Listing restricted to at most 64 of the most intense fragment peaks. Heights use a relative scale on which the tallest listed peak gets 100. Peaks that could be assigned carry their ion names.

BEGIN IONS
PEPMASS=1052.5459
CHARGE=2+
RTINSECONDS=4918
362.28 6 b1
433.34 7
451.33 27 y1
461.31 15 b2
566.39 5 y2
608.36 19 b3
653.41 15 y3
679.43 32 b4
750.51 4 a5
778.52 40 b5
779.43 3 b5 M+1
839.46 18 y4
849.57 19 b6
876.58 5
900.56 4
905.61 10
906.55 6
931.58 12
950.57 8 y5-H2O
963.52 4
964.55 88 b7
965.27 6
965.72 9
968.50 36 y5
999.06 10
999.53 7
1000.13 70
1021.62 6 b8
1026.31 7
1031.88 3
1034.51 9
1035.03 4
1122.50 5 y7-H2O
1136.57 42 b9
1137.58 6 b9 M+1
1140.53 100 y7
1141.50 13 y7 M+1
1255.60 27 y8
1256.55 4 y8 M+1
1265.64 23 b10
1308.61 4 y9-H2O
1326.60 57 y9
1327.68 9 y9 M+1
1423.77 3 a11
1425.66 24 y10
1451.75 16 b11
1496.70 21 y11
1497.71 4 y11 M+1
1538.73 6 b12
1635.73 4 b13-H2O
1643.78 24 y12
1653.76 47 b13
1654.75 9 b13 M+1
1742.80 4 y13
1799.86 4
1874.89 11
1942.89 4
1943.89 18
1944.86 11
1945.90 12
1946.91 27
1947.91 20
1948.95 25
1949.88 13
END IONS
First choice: (+304.21)-GVFAVADGDEWSDK(+304.21)
Est. probability: 99%
Other candidates: nothing close
Modified residues: a TMTpro tag on the N-terminus and a TMTpro tag on K14 | Chemical formula: C82[13C]14H144N18[15N]4O30 | Monoisotopic mass: 2103.0770 Da | Intensity explained: 71% | Bonds covered: 13 of 13 | Protein match: Nucleotide pyrophosphatase (KY5_2995c, A0A291Q963) | Neutral mass: 2103.077 Da

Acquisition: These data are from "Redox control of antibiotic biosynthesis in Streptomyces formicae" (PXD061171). Biological source: Streptomyces formicae. The peptides come from proteins digested with trypsin. Setup: Orbitrap Eclipse, CID. Fragments were measured at unit resolution, so match them within 0.5 m/z.